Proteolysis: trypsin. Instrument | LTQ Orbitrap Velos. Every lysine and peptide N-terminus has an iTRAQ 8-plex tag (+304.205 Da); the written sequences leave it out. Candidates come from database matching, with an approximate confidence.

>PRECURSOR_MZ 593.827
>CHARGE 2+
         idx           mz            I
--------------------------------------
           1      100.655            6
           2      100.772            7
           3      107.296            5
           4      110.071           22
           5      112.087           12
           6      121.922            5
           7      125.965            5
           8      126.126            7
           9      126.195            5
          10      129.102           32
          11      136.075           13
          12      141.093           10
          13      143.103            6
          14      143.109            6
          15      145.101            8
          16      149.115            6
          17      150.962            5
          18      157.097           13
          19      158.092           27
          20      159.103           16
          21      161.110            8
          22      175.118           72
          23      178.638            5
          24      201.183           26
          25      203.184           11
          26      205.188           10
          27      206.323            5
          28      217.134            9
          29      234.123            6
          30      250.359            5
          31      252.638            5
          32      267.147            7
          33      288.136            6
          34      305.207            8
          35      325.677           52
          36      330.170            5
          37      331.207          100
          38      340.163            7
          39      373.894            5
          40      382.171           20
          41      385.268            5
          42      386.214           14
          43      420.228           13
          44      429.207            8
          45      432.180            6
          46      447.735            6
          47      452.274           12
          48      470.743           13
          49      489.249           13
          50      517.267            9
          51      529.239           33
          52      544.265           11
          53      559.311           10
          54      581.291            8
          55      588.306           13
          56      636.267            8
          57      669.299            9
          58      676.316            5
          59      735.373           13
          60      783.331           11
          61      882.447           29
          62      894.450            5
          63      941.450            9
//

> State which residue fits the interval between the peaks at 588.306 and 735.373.
The gap comes to 147.067. The residue that fits is phenylalanine (F), residue mass 147.068.

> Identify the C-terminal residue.
The residue is arginine (R).

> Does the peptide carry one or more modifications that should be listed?
Nope.

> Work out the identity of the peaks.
{"175.118": "y1", "331.207": "y3", "517.267": "y5", "588.306": "y6", "735.373": "y7", "452.274": "b1", "158.092": "y1-NH3", "429.207": "y4-NH3", "112.087": "imm. R-NH3"}

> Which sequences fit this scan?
{"FFAADGVR": "95%"}

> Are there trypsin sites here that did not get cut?
None present.